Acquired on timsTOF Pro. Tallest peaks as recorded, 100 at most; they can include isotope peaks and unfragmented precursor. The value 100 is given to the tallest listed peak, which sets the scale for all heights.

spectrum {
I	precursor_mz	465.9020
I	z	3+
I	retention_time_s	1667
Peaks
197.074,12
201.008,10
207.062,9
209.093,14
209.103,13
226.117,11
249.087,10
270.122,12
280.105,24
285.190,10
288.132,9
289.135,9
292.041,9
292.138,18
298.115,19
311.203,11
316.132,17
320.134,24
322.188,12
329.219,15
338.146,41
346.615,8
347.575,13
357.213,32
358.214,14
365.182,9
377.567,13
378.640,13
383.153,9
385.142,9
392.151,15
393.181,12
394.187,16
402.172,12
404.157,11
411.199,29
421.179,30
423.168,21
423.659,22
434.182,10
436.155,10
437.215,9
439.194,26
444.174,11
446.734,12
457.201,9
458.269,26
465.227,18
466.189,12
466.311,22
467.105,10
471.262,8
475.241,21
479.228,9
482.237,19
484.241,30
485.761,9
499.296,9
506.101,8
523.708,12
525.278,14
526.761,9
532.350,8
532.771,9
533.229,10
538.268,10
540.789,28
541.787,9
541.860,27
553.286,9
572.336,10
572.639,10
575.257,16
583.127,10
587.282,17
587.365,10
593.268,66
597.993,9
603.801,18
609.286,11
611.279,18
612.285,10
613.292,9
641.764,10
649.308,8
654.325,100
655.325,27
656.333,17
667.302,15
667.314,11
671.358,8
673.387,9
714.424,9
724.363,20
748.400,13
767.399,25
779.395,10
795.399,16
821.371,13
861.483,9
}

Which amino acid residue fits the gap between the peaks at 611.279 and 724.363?
A residue mass of 113.084, that of leucine or isoleucine (L/I), matches the observed gap of 113.084.

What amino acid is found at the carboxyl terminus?
G (glycine).

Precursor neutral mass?
It is 1394.684 Da, since (m/z − 1.00728) × 3 gives that value.

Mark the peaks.
654.325 is b5-H2O; 593.268 is y6-H2O; 338.146 is internal EAH; 357.213 is internal IKD; 484.241 is y9 2+; 411.199 is y4; 540.789 is y10 2+; 655.325 is b5-H2O M+1; 439.194 is internal EAHT; 320.134 is internal EAH-H2O; 475.241 is y9-H2O 2+; 724.363 is y7; 482.237 is y5; 611.279 is y6; 656.333 is b5-H2O M+2; 316.132 is b2; 358.214 is internal IKD M+1; 612.285 is y6 M+1; 288.132 is a2

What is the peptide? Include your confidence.
EWIKDIEAHTPG
Confidence: 99%

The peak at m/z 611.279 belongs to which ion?
m/z 611.279, ion y6, the last 6 residues (EAHTPG), charge 1+.

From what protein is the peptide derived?
Peroxiredoxin (LOC101498199, A0A1S2YLK9, Cicer arietinum), residues 80 to 91 (other genes whose proteins hold it: 2).